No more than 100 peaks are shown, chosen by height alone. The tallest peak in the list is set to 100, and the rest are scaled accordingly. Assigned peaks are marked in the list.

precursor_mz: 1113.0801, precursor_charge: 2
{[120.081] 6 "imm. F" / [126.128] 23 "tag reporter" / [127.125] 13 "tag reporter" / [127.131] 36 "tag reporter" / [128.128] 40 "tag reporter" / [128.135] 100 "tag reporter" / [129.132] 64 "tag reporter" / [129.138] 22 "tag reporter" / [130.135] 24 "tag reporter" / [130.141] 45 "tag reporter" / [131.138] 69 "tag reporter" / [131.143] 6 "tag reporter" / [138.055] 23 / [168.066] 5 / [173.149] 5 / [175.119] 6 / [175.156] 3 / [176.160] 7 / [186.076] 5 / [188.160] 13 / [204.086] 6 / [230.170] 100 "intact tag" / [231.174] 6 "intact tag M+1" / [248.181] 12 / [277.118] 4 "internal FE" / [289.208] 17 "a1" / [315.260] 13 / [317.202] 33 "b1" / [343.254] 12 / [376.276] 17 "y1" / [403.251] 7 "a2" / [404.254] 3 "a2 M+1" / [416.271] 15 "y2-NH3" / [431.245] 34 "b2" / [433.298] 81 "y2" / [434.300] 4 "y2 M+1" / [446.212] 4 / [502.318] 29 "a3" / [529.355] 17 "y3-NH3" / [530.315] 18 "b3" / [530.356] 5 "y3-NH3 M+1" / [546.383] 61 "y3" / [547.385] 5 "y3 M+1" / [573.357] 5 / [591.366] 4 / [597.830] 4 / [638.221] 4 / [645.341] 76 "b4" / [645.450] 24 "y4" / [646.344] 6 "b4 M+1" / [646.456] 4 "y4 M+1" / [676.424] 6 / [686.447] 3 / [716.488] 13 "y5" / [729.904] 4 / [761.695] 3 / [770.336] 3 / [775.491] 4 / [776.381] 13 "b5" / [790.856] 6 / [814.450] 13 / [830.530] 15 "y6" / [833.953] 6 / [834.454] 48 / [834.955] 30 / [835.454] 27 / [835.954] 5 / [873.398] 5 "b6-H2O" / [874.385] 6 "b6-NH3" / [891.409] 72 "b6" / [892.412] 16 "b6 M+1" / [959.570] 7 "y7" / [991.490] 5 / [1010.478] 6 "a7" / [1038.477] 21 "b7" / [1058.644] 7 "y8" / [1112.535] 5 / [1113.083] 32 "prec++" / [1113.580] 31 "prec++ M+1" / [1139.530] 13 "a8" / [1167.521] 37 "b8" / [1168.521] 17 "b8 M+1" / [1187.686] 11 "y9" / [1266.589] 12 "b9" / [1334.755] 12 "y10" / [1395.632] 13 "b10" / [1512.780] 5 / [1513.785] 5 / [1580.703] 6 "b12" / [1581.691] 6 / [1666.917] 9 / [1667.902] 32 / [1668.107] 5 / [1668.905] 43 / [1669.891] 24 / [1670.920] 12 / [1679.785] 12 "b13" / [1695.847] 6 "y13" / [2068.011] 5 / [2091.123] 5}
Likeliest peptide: [+229.1629]-SNVDMDFEVENAVLGK[+229.1629]
Confidence in the match: confident
Mods: a TMT 6/10/11-plex tag on the N-terminus and a TMT 6/10/11-plex tag on K16
Elemental formula: C91[13C]8H159N21[15N]2O32S
Matched intensity: 76%
Bond coverage: 15 of 15
Protein match: Coagulation factor XIII A chain (F13A1, P00488)
Residues whose order the peaks leave open: none

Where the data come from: This sample is of Homo sapiens origin. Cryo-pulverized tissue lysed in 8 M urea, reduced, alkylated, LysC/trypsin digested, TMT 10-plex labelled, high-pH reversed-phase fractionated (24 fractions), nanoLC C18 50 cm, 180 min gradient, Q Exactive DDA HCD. Sample details: material: lung tissue; clinical group: never-smoker lung adenocarcinoma without EGFR or ALK alteration; extract: tryptic peptides, high-pH reversed-phase fraction, global proteome; fraction: 5. enzyme=trypsin. Which instrument and fragmentation? Q Exactive and HCD.